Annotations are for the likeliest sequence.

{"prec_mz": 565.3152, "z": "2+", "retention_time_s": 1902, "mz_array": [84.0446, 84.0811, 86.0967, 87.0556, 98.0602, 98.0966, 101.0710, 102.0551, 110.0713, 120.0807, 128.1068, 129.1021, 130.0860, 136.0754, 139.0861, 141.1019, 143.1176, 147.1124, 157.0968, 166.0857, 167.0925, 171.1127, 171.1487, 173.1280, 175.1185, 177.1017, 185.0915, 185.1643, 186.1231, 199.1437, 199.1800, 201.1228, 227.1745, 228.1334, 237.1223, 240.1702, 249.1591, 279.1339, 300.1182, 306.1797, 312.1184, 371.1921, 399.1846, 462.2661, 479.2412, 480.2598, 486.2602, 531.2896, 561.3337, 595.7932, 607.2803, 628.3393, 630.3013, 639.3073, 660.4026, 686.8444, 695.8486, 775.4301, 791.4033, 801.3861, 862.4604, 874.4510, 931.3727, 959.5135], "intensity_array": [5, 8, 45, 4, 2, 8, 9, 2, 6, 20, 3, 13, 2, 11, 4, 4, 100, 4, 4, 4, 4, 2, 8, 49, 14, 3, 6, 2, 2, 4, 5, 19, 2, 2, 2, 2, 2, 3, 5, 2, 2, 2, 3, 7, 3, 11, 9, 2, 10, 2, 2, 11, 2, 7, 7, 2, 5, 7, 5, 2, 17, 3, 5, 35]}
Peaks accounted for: immonium L/I = 86.10 | a(1) = 143.12 | PS-CO internal = 157.10 | b(1) = 171.11 | VV-CO internal = 171.15 | VT-CO internal = 173.13 | y(1) = 175.12 | PS internal = 185.09 | VV internal = 199.14 | VT internal = 201.12 | a(2) = 240.17 | PSD internal = 300.12 | PSDV internal = 399.18 | y(4) = 462.27 | y(9)^2 = 480.26 | y(5) = 561.33 | y(6) = 660.40 | y(7) = 775.43 | y(8) = 862.46 | y(9) = 959.51
Possible peptides:
- [Carbamidomethyl]-LPSDVVTSVR (probable)
Modified residues: carbamidomethylation on the N-terminus
Elemental formula: C48H84N14O17
Explained intensity: 64%
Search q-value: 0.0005
Precursor neutral mass: 1128.616 Da

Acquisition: The proteins were cleaved with trypsin. Precursor fragmentation: HCD.